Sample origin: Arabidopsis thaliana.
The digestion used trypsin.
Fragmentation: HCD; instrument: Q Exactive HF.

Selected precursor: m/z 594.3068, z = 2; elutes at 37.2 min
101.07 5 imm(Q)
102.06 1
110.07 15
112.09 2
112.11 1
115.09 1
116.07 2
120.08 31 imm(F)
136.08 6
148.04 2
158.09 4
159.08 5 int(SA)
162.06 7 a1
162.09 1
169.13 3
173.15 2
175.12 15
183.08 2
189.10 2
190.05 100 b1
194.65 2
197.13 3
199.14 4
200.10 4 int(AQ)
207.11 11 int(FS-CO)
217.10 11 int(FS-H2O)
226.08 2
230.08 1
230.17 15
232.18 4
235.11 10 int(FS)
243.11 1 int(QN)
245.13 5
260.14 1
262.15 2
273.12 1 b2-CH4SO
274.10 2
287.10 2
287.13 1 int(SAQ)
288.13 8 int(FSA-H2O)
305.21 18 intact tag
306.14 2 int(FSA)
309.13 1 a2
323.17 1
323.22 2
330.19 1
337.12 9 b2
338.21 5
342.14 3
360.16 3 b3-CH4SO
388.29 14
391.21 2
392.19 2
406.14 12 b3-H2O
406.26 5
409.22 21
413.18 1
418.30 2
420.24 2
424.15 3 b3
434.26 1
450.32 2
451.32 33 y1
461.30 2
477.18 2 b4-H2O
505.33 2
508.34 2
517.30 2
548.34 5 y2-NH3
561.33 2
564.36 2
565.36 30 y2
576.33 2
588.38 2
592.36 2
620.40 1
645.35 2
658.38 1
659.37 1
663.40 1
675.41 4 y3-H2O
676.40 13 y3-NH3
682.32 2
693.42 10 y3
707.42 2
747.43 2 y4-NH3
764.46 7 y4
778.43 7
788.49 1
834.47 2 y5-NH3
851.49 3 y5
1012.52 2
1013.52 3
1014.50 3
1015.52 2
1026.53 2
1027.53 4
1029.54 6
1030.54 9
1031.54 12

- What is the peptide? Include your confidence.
  [Acetyl]-M[Oxidation]FSAQNK[TMTpro] (confidence 99%)

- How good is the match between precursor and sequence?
  Calc. m/z 594.3061, error +1.1 ppm.

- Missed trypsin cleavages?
  None.

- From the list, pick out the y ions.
  y1, y2, y3, y4 and y5.

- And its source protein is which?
  Small ribosomal subunit protein eS7x (RPS7C, Q8LD03), residues 1 to 7; the same sequence is also encoded elsewhere (other genes: 1).